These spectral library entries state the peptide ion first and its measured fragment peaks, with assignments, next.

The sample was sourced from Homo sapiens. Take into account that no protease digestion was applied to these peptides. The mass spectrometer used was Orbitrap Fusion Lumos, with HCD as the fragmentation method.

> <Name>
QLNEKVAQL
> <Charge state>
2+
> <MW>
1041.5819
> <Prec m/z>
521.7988
914.533: 7 y(8)
894.471: 9 b(8)-17
805.419: 10
801.447: 40 y(7)
784.427: 10 y(7)-17
783.437: 17 b(7)
766.411: 34 b(7)-17
765.425: 11 b(7)-18
706.352: 10
695.373: 31 b(6)-17
687.403: 10 y(6)
677.365: 11
676.378: 15
670.349: 10
596.304: 9 b(5)-17
595.320: 9 b(5)-18
558.361: 12 y(5)
542.294: 11
512.793: 100 p-18^2
504.280: 18
471.256: 16 int. NEKV
468.208: 9 b(4)-17
467.225: 9 b(4)-18
456.251: 16 b(8)^2
438.732: 10
424.735: 8
339.166: 15 b(3)-17
260.160: 13 y(2)
244.093: 10 int. NE
243.134: 29 y(2)-17
242.150: 34 b(2)
225.123: 12 b(2)-17
224.139: 10 b(2)-18
219.134: 7
214.155: 39 a(2)
200.103: 16 int. AQ
197.129: 46
196.145: 11
132.102: 25 y(1)
129.102: 17
Confidence in the match: firm